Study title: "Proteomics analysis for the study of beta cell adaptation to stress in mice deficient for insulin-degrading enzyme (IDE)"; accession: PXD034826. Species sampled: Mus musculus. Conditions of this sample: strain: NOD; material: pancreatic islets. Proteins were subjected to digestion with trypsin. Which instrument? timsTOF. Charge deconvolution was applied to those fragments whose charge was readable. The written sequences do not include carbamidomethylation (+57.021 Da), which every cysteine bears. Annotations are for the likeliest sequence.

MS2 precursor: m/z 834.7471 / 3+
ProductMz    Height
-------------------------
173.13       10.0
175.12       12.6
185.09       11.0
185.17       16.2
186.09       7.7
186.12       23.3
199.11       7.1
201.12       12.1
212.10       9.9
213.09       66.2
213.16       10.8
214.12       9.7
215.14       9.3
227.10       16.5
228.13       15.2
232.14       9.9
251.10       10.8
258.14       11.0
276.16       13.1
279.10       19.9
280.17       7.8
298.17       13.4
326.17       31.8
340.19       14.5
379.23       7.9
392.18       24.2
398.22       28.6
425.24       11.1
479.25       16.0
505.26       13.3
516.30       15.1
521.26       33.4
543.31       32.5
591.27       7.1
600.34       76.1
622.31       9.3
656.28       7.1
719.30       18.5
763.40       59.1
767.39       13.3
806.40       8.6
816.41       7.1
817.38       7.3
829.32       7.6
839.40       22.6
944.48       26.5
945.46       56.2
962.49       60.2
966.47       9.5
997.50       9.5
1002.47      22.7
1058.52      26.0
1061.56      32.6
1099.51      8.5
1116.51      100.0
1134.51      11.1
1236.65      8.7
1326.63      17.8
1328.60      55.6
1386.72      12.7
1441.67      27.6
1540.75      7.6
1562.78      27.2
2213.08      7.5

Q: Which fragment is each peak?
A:
ion	m/z
y2+	276.16
y5+	543.31
y6+	600.34
y7+	763.40
y9+	962.49
y10+	1061.56
y13+	1386.72
b3+	398.22
b8+	839.40
b9+	1002.47
b10+	1116.51
b12+	1328.60
b13+	1441.67
b14+	1540.75
y2-H2O+	258.14
y9-H2O+	944.48
b12-NH3++	656.28
internal-PD-CO	185.09
internal-LV-CO	185.17
internal-NP	212.10
internal-PD	213.09
internal-LV	213.16
internal-VQ	228.13
internal-DY-CO	251.10
internal-DY	279.10
internal-PDL	326.17
internal-PDLV	425.24

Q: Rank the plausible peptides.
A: FIHPATGDYNPDLVQAYGPGLEK (99%)

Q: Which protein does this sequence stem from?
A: Filamin-B (Flnb, Q80X90), residues 635 to 657.

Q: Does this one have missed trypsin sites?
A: Zero.

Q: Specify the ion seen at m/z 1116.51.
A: Ion b10+ is the peak at m/z 1116.51: the first 10 residues (FIHPATGDYN), charge 1+.